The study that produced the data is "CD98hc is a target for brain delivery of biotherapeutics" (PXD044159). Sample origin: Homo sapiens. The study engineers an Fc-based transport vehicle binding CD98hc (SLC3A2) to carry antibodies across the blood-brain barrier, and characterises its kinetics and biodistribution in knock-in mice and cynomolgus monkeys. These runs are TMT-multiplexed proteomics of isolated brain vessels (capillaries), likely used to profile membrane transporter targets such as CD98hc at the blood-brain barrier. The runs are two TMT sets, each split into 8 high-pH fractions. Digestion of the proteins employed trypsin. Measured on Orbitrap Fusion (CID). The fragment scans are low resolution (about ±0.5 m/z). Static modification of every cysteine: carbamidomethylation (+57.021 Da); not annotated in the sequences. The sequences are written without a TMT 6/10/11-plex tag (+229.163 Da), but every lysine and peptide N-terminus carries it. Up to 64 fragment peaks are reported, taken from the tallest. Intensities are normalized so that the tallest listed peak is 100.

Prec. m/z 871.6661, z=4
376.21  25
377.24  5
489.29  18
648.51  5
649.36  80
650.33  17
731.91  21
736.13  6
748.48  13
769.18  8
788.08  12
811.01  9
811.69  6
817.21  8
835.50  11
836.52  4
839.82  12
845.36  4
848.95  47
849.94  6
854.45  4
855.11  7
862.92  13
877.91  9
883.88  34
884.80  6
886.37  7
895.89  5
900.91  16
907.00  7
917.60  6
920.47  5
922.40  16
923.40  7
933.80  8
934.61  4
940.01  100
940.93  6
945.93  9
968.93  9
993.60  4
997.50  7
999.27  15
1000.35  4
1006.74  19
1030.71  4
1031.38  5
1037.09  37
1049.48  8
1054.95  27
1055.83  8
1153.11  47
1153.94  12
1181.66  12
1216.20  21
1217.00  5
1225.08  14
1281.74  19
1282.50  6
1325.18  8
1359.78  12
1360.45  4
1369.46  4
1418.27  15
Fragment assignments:
y1 +K: 376.21
y2 +I: 489.29
y3 +C: 649.36
y4 +V: 748.48
y5 +S: 835.50
y6 +S: 922.40
b6: 920.47
b7 +E: 1049.48
b10(2+) +PCR: 731.91
b13(2+) +PCN: 917.60
b14(2+) +C: 997.50
b15(2+) +D: 1054.95
b17(2+) +PV: 1153.11
b18(2+) +G: 1181.66
b19(2+) +S: 1225.08
b20(2+) +L: 1281.74
b21(2+) +S: 1325.18
b23(2+) +SV: 1418.27
b7-18: 1031.38
b19-18(2+): 1216.20
b22-18(2+): 1359.78
y1 13C: 377.24
y3 13C: 650.33
y5 13C: 836.52
y6 13C: 923.40
Peptide call: VSPYEDEPCRPCNCDPVGSLSSVCIK
Match confidence: firm, 99%
Precursor error: +0.2 ppm; Explained intensity: 46%; Cleavages seen: 15 of 25; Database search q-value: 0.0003; Taxon: Homo sapiens